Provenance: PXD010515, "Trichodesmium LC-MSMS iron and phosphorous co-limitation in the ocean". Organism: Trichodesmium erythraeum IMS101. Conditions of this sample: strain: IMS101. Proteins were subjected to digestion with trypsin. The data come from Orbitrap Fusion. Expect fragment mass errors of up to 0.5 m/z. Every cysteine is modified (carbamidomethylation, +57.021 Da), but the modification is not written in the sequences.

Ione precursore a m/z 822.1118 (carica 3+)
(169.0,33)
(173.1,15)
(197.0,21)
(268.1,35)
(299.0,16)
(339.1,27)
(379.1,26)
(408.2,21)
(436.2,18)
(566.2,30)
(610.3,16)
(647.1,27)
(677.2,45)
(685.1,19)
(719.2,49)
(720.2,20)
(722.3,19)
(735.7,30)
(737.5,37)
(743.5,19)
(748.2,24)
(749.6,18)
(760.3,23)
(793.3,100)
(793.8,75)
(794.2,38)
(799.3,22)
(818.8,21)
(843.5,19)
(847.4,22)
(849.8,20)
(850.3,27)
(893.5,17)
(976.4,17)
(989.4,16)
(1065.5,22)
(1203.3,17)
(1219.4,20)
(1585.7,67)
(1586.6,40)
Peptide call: SLPVAANIIPLGVNEEKPQDGFR, probability 90%
Chemical formula: C110H178N30O34
Intensity explained: 34%
Cleavages seen: 7 of 22
Protein: tRNA-specific 2-thiouridylase MnmA (mnmA, Q118B7)
Position in protein: 301-323
Taxon: Trichodesmium erythraeum
Order not fixed by the main ion series: S1-I8, P10-V13, N14-E15, P18-D20, G21-R23
Peak labels: 793.8 = y_14²⁺; 1585.7 = y_14; 719.2 = y_6; 1586.6 = y_14 M+1; 850.3 = y_15²⁺; 379.1 = y_3; 847.4 = y_7; 1219.4 = y_10; 720.2 = y_6 M+1; 976.4 = y_8; 610.3 = y_10²⁺; 173.1 = a_2